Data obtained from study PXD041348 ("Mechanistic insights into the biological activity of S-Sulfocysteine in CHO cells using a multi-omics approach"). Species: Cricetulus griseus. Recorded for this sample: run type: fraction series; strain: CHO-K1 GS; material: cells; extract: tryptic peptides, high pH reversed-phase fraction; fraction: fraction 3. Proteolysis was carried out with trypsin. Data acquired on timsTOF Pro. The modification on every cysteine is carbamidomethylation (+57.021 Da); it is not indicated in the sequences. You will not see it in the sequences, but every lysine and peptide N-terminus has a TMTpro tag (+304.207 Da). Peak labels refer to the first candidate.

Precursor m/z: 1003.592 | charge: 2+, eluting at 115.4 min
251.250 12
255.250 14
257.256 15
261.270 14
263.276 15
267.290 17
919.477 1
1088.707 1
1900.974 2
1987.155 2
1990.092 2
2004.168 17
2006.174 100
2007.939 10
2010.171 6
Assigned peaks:
b6	919.477
precursor	2006.174
Sequence: TGQQAEPLVVDLK [uncertain]
Precursor neutral mass: 2005.169 Da